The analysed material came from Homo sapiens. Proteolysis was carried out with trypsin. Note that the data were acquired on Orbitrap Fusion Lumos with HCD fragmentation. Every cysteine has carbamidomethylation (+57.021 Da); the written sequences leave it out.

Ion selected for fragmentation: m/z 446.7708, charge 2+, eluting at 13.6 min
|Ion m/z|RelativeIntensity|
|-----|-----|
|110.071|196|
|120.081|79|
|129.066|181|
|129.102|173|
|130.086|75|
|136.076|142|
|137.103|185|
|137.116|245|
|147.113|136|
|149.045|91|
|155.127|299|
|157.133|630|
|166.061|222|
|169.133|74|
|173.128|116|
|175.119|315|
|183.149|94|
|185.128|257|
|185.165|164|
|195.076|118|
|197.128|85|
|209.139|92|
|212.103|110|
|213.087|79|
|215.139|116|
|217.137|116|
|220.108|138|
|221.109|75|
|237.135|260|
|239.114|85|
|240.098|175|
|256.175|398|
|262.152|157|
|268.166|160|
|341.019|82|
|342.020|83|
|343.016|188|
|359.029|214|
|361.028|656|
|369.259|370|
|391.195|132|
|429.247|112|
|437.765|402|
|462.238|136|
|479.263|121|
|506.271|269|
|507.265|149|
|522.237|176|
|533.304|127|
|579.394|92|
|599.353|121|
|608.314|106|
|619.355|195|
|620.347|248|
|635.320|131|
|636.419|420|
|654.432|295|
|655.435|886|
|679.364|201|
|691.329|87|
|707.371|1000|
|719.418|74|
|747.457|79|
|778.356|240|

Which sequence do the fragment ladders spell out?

For precursor m/z 446.7708 and charge 2+: neutral mass 891.527 Da.

Series: y; read from: C-terminus; start: water plus a proton (19.018):
y1 155.127: +136.109 = K(+8.01)
y2 256.175: +101.048 = T
y3 369.259: +113.084 = L/I
y5 579.394: +210.135 = a gap that could be L/I + P
y6 636.419: +57.025 = G
Subtract the last y ion from the whole peptide (MH+): 256.12 = perhaps Q + Q

These singly charged ions give only part of the sequence: <gap 256.12>G<gap 210.135>LTK[+8.0142]. Leu and Ile weigh the same, so both are written L.

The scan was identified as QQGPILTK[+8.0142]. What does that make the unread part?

- QQ: calculated 256.117, observed 256.12
- PI: calculated 210.137, observed 210.135
Calculated mass 891.527 Da; observed 891.527 Da.

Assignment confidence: 99%
Labelled peaks: 137.116 y(1)-H2O | 155.127 y(1) | 239.114 b(2)-H2O | 240.098 b(2)-NH3 | 256.175 y(2) | 268.166 int. GPI | 369.259 y(3) | 437.765 p-H2O²⁺ | 506.271 b(5)-H2O | 579.394 y(5) | 619.355 b(6)-H2O | 620.347 b(6)-NH3 | 636.419 y(6) | 747.457 y(7)-NH3